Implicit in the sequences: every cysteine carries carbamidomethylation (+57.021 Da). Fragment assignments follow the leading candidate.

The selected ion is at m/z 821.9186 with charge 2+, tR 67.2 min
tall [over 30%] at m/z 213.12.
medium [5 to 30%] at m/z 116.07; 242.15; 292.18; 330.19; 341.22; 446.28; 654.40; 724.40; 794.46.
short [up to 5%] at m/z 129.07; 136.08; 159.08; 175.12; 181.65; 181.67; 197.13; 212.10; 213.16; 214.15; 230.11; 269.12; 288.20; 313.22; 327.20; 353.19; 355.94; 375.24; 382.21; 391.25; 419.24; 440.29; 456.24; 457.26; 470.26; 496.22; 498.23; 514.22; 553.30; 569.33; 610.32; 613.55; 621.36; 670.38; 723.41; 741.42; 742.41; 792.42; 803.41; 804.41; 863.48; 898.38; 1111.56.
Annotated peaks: 116.07 = y1, 129.07 = b2, 159.08 = internal-AS, 212.10 = internal-ASA-H2O, 213.12 = y2, 214.15 = a3, 230.11 = internal-ASA, 242.15 = b3, 313.22 = a4, 341.22 = b4, 353.19 = y4-H2O, 440.29 = b5, 569.33 = b6, 670.38 = b7, 723.41 = b8-H2O, 741.42 = b8
Proposed sequence: GAIVVETASASNTAGTPP
Reliability: 0.99
Elemental formula: C69H115N19O27; Error: +1.0 ppm; Backbone bonds with an ion: 9 of 17; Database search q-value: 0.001; Protein match: Uncharacterized PPE family protein PPE50 (PPE50, Q6MX07); Protein positions: 115-132; Organism: Mycobacterium tuberculosis; Neutral mass: 1641.823 Da; Order taken from the database: G1-A2, S9-T16

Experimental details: Sample organism: Mycobacterium tuberculosis H37Rv. Digestion protease: trypsin. Measured on Orbitrap Eclipse.